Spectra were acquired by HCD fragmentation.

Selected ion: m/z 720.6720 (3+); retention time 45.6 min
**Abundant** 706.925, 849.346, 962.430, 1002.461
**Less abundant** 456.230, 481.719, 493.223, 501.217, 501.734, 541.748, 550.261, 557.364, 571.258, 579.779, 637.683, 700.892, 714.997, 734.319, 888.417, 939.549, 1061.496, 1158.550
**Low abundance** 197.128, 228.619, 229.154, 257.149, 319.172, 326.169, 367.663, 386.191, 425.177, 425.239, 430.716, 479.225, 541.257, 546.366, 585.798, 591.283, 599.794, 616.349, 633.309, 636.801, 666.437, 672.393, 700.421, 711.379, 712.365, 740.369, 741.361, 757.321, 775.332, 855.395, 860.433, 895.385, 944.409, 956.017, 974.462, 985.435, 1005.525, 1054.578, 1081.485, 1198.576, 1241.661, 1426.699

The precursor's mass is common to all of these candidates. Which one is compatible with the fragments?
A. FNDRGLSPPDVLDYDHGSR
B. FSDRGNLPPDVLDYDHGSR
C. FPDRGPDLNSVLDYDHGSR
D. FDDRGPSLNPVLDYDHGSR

Option D. The counts of b and y ions that match are 15 for A, 15 for B, 15 for C and 22 for D.

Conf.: confident, 99%
Fragment ions:
* 197.128 = internal-PV
* 228.619 = y4++
* 319.172 = y3
* 367.663 = y6++
* 425.177 = y7++
* 425.239 = internal-PVLD
* 456.230 = y4
* 481.719 = y8++
* 493.223 = b9-NH3++
* 501.734 = b9++
* 541.257 = b10-H2O++
* 541.748 = b10-NH3++
* 550.261 = b10++
* 571.258 = y5
* 579.779 = y10++
* 591.283 = b11-NH3++
* 599.794 = b11++
* 633.309 = y17+++
* 636.801 = y11++
* 714.997 = precursor-NH3+++
* 734.319 = y6
* 757.321 = b7-H2O
* 775.332 = b7
* 849.346 = y7
* 888.417 = b8
* 962.430 = y8
* 974.462 = a9
* 985.435 = b9-NH3
* 1002.461 = b9
* 1061.496 = y9
* 1158.550 = y10
* 1198.576 = b11
* 1426.699 = b13